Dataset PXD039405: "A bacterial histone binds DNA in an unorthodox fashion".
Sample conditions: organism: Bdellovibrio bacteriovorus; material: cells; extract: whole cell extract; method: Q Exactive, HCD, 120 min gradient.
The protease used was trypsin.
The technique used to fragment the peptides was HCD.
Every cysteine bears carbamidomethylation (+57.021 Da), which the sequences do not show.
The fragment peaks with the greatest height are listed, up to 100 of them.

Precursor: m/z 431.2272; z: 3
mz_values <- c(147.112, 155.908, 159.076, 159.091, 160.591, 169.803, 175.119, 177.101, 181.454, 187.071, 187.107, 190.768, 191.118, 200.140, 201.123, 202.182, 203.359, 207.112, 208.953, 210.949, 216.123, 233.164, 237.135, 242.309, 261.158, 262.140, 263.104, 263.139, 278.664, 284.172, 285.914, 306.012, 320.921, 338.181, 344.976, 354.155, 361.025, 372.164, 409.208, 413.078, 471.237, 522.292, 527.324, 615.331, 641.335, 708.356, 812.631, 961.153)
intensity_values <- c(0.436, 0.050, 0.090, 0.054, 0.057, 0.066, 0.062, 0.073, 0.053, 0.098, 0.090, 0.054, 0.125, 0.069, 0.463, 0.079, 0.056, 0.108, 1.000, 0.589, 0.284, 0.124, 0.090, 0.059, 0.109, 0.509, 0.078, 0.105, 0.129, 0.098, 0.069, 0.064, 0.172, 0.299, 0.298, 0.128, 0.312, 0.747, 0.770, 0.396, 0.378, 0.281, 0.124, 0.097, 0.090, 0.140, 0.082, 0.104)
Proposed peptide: SFHVIGEIFDK (prob. 99%)
Formula: C61H90N14O17
Theoretical neutral mass: 1290.6608 Da
Matched intensity: 37%
Bond coverage: 8 of 10
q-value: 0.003
Residues whose order the peaks leave open: S1-H3
Identified fragments: y1 at 147.112, a2 at 207.112, y2 at 262.140, b3-18 at 354.155, b3 at 372.164, y3 at 409.208, b4 at 471.237, y4 at 522.292, b6 at 641.335, y6 at 708.356